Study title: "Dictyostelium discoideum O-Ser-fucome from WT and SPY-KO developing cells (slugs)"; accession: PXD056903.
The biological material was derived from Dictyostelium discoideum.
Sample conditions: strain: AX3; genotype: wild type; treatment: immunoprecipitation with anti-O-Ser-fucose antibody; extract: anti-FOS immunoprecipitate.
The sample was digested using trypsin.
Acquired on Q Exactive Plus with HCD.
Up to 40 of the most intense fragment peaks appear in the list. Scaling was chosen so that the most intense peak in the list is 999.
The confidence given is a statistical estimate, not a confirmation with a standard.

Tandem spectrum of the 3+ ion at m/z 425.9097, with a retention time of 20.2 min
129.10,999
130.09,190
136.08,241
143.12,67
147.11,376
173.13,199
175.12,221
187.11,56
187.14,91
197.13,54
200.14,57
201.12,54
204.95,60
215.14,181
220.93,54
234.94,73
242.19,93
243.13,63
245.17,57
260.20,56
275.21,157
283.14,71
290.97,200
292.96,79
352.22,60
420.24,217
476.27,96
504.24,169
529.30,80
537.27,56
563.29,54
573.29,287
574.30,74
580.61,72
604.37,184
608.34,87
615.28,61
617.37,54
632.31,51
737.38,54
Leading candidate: KLTDDVDTLKK
Confidence in the match: almost certain, 99%
Mods: none
Peaks accounted for: 129.10 y1-H2O; 147.11 y1; 573.29 b5; 420.24 prec-NH3(3+); 130.09 y1-NH3; 604.37 y5; 275.21 y2; 242.19 b2; 574.30 y10(2+); 352.22 y6(2+); 245.17 y4(2+)